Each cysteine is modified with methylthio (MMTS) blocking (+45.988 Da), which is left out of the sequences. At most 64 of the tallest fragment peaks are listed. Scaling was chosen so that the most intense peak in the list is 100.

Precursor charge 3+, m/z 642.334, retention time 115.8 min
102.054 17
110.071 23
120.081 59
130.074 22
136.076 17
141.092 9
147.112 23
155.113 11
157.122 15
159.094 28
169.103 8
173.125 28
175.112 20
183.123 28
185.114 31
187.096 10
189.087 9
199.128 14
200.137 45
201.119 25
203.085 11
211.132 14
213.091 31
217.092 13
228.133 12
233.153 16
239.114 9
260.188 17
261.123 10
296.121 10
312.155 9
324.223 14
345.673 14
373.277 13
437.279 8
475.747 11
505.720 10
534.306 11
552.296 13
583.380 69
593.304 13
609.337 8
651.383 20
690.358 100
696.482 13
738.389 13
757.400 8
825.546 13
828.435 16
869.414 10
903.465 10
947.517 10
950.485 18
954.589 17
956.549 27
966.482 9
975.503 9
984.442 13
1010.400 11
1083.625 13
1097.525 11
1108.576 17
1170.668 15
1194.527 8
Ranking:
1) HTISIVWGGANVPSSPFR: moderate, 70%
2) FINRPEAFPDYSDILK: very low, 10%
More than one peptide fits the precursor and some of the fragments.
Precursor neutral mass: 1923.980 Da
Peak assignments, assuming the first: 110.071 immonium H | 120.081 immonium F | 159.094 immonium W | 239.114 b2 | 534.306 b5-H2O | 593.304 y5 | 651.383 b6 | 690.358 y6 | 903.465 y8

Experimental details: The specimen is from Gallus gallus. Sample details: strain: specific-pathogen-free White Leghorn; material: spleen; time: 4 days post-infection. Proteins were digested with trypsin. Acquisition was done on Q Exactive.